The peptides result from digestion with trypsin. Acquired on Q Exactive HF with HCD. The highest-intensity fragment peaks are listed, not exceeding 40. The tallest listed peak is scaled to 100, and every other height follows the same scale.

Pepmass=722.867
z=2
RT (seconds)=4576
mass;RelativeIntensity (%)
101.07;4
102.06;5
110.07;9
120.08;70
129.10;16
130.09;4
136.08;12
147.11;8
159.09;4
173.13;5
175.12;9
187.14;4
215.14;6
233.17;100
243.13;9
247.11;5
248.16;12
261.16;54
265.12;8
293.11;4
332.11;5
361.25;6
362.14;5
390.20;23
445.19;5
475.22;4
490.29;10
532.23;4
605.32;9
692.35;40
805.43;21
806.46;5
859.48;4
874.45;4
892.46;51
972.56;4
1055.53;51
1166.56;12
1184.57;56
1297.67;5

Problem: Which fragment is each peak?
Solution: 147.11 y1 +K | 248.16 y2 +T | 361.25 y3 +I | 490.29 y4 +E | 605.32 y5 +D | 692.35 y6 +S | 805.43 y7 +I | 892.46 y8 +S | 1055.53 y9 +Y | 1184.57 y10 +E | 261.16 b2 +FL | 390.20 b3 +E | 129.10 y1-H2O | 130.09 y1-NH3 | 874.45 y8-H2O | 1166.56 y10-H2O | 233.17 a2 | 187.14 int. IT-CO | 215.14 int. IT | 243.13 int. LE | 265.12 int. EY-CO | 293.11 int. EY | 332.11 int. SDE | 445.19 int. ISDE | 102.06 imm. E | 120.08 imm. F | 136.08 imm. Y

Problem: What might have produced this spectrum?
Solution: FLEYSISDEITK, 0.99

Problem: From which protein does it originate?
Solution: Mini-chromosome maintenance complex-binding protein (MCMBP, Q9BTE3), residues 560 to 571.

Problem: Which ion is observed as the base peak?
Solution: The peak at m/z 233.17 is a2: the first 2 residues (FL), charge 1+, minus CO.